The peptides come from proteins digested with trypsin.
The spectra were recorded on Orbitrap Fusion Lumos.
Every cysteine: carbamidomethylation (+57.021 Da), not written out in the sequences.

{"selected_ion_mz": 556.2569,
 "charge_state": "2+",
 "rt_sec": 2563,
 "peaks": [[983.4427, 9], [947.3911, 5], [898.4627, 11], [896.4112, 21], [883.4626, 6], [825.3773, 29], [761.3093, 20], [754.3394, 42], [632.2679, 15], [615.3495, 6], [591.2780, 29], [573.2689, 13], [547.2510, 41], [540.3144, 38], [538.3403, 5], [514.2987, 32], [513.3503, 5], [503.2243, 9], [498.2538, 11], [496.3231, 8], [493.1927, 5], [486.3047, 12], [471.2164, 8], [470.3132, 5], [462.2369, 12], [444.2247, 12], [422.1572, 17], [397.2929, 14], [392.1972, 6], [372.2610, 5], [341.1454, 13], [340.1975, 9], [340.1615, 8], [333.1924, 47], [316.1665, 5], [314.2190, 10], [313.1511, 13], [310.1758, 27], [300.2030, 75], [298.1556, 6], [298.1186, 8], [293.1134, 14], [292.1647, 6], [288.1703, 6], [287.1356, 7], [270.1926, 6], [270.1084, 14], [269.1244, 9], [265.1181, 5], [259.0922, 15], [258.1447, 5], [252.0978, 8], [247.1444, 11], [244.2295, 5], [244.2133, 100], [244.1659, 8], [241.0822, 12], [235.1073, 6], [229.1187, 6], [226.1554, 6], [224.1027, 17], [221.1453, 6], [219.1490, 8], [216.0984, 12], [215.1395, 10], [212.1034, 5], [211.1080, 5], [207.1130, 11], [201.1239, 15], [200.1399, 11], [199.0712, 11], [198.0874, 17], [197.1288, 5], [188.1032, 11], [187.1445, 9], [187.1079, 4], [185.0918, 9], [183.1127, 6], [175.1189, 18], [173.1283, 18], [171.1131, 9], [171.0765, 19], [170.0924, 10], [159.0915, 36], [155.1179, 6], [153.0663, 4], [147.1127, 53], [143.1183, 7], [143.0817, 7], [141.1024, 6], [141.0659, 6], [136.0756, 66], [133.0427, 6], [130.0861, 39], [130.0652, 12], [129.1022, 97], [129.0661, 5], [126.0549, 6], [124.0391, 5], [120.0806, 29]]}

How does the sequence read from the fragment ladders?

Since the precursor at m/z 556.2569 has charge 2+, its neutral mass is 1110.499 Da.

Reading the y ions from the C-terminus, with water plus a proton (19.018) as the start:
y1 147.1127: +128.0949 = K
y2 333.1924: +186.0797 = W
y3 462.2369: +129.0445 = E
y4 591.2780: +129.0411 = E
y5 754.3394: +163.0614 = Y
y6 825.3773: +71.0379 = A
y7 896.4112: +71.0339 = A
y8 983.4427: +87.0315 = S
Subtract the last y ion from the whole peptide (MH+): 128.06 = Q

b ladder as read from the N-terminus, with a proton (1.007) as the base:
b2 216.0984: +215.0911 = a gap that may be N + T, or Q + S (this step gives no order)
b3 287.1356: +71.0372 = A

For the matched peptide, QSAAYEEWK, the calculated mass is 1110.498 Da.

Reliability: 99%
Marked peaks: 147.1127 [y1], 333.1924 [y2], 462.2369 [y3], 591.2780 [y4], 754.3394 [y5], 825.3773 [y6], 896.4112 [y7], 983.4427 [y8], 216.0984 [b2], 287.1356 [b3], 129.1022 [y1-18], 130.0861 [y1-17], 316.1665 [y2-17], 444.2247 [y3-18], 573.2689 [y4-18], 198.0874 [b2-18], 199.0712 [b2-17], 269.1244 [b3-18], 270.1084 [b3-17], 340.1615 [b4-18], 341.1454 [b4-17], 503.2243 [b5-18], 632.2679 [b6-18], 761.3093 [b7-18], 947.3911 [b8-18], 188.1032 [a2], 547.2510 [parent-18^2+], 422.1572 [int(YEE)], 493.1927 [int(AYEE)], 136.0756 [Imm-Y], 159.0915 [Imm-W]